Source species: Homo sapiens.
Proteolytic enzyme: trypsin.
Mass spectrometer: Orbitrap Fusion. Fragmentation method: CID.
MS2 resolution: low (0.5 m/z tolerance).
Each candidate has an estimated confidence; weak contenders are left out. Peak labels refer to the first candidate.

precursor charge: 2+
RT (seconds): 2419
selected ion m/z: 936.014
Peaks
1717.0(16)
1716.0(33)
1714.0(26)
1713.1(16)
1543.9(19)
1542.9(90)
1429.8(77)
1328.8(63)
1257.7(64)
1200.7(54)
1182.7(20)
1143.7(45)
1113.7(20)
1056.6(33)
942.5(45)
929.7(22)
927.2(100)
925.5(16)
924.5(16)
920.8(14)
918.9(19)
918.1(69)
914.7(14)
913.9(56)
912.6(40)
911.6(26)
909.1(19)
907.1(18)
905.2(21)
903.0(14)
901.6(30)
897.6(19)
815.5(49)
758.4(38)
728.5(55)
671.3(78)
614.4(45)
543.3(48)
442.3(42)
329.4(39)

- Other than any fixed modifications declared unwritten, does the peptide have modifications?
  Yep: a TMT 6/10/11-plex tag on the N-terminus and acetylation on K15.

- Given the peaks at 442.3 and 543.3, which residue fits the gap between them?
  Measured gap 101.0 versus residue mass 101.0: a match to threonine (T).

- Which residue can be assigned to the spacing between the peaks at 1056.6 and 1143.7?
  The match is serine (S): gap 87.1, residue mass 87.0.

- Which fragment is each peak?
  {"y6": 671.3, "y7": 758.4, "y9": 942.5, "y10": 1056.6, "y11": 1143.7, "y12": 1257.7, "y13": 1328.8, "y14": 1429.8, "y15": 1542.9, "b1": 329.4, "b2": 442.3, "b3": 543.3, "b4": 614.4, "b5": 728.5, "b6": 815.5, "b7": 929.7, "b9": 1113.7, "b10": 1200.7, "y9-H2O": 924.5, "b7-H2O": 911.6, "b7-NH3": 912.6, "b10-H2O": 1182.7, "a7": 901.6, "precursor-H2O++": 927.2, "y15 13C": 1543.9}

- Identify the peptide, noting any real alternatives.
  (+229.16)-VLTANSNPSSPSAAK(+42.01)R, 0.99

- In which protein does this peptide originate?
  MRG/MORF4L-binding protein (MRGBP, Q9NV56), residues 186 to 201.

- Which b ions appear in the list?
  b1, b2, b3, b4, b5, b6, b7, b9 and b10.

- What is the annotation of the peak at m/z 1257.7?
  m/z: 1257.7 | Ion: y12 | Description: the last 12 residues (NSNPSSPSAAKR), charge 1+